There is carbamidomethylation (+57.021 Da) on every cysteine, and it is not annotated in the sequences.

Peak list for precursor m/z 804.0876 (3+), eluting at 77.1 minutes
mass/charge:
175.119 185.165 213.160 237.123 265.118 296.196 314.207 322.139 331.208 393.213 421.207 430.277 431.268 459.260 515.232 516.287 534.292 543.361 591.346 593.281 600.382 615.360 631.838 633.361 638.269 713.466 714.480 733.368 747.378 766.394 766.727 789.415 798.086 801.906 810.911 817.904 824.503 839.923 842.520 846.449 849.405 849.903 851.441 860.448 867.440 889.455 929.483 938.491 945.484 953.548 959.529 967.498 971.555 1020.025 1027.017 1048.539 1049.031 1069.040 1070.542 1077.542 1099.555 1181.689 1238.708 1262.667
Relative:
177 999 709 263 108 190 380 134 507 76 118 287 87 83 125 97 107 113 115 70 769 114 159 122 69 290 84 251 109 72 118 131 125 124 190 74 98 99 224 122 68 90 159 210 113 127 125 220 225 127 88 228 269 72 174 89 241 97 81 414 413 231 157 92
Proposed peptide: LVTYGVVSGDVTPIEEIGLVGVR, carrying a calcium ion in place of two protons (+37.947 Da) at an undetermined site
Estimated confidence: probable
Source protein: Allophycocyanin alpha chain (apcA, Q01951)
Species: Synechocystis sp.
Measured neutral mass: 2409.241 Da
Interpreted peaks: [(175.119, "y1"), (331.208, "y3"), (430.277, "y4"), (543.361, "y5"), (600.382, "y6"), (713.466, "y7"), (971.555, "y9"), (1181.689, "y11"), (591.346, "y11 2+"), (839.923, "y16 2+"), (889.455, "y17 2+"), (967.498, "y19 2+"), (1049.031, "y20 2+"), (1099.555, "y21 2+"), (733.368, "y21 3+"), (766.394, "y22 3+"), (213.160, "b2"), (314.207, "b3"), (534.292, "b5"), (633.361, "b6"), (824.503, "y8-H2O"), (953.548, "y9-H2O"), (296.196, "b3-H2O"), (459.260, "b4-H2O"), (516.287, "b5-H2O"), (185.165, "a2"), (798.086, "prec-H2O 3+"), (237.123, "int TY-CO"), (265.118, "int TY"), (322.139, "int TYG"), (421.207, "int VTYG"), (766.727, "y22 3+ isotope")]

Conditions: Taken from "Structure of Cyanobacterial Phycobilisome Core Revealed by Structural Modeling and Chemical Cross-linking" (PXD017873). The biological material was derived from Synechocystis sp. PCC 6803 substr. GT-S. The study aims to model the structure of the cyanobacterial phycobilisome core and its coupling to the photosystems. Isolated phycobilisome core preparations were cross-linked with an isotope-coded cross-linker, and the cross-links were identified by mass spectrometry. The cross-link restraints were combined with homology modeling. Sample details: treatment: BS3 chemical cross-linking. Digestion: trypsin. Measurements were performed with Q Exactive HF as the instrument.